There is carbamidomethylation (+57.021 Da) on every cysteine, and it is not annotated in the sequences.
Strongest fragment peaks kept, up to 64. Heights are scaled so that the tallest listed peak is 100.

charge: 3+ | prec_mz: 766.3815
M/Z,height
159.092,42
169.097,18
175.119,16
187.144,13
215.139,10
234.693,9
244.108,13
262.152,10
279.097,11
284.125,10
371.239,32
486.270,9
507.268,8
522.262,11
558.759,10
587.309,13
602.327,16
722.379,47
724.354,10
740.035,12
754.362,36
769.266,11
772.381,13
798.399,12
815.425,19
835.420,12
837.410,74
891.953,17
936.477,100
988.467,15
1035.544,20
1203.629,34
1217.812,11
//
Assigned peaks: 175.119 -> y1 +R; 522.262 -> y4 +FEA; 722.379 -> y6 +SL; 837.410 -> y7 +D; 936.477 -> y8 +V; 1035.544 -> y9 +V; 1203.629 -> y11 +PA; 602.327 -> y11^2+; 891.953 -> y16^2+; 798.399 -> b8-18; 169.097 -> internal PA; 187.144 -> internal TI-28; 215.139 -> internal TI; 279.097 -> internal YD; 284.125 -> internal DPA
Call: QTGDLSTIYDPAVVDSLFEAR, probability 0.90
PTMs: none | Theoretical neutral mass: 2296.1223 Da | Error: +0.2 ppm | Backbone bonds with an ion: 8 of 20 | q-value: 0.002 | Source protein: acetate--CoA ligase (NEMVEDRAFT_v1g184779, A7S2B4) | Location: 662-682 | Species: Nematostella vectensis | Neutral mass: 2296.123 Da

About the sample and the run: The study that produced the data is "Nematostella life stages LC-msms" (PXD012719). Source species: Nematostella vectensis. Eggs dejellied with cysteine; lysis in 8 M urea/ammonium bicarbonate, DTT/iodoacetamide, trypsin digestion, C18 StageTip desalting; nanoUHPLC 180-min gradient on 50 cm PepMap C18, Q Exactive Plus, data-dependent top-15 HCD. The protease used was trypsin. Processing: isotope clusters collapsed and converted to charge 1; other peaks left as measured.